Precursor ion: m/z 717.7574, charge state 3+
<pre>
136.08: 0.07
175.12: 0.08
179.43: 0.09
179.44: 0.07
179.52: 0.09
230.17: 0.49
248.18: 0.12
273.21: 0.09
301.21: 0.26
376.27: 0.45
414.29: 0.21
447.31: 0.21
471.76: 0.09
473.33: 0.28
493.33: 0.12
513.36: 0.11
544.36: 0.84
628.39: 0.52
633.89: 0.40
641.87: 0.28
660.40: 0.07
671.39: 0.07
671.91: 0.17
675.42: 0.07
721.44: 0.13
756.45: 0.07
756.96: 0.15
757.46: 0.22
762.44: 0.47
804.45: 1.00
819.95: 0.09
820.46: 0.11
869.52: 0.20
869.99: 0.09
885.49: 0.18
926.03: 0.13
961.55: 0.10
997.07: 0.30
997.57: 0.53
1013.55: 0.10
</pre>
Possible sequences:
1) (+229.16)-ALVDQEGAIRPIDAPK(+229.16): confident
Mods: a TMT 6/10/11-plex tag on the N-terminus and a TMT 6/10/11-plex tag on K16 | Molecular formula: C90[13C]8H165N23[15N]2O28 | Bond coverage: 11 of 15 | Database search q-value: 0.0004 | Neutral mass: 2150.250 Da | Peptide ends: one end was not made by the enzyme
Fragment assignments: {"b(13)++": 804.45, "y(3)": 544.36, "b(4)": 628.39, "intact tag": 230.17, "y(12)++": 762.44, "y(1)": 376.27, "y(10)++": 633.89, "b(10)++": 641.87, "y(2)": 473.33, "b(1)": 301.21, "b(2)": 414.29, "y(6)": 869.52, "b(6)": 885.49, "y(15)++": 926.03, "b(3)": 513.36, "y(13)++ 13C": 820.46, "b(8)": 1013.55, "y(13)++": 819.95, "a(1)": 273.21, "b(5)": 756.45}

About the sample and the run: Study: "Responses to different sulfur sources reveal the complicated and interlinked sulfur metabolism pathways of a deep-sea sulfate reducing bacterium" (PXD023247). Source species: Oceanidesulfovibrio marinus. Sample details: run type: fraction series; strain: CS1; material: cells. Digestion: trypsin. Spectra were acquired by HCD fragmentation; the instrument was Q Exactive Plus.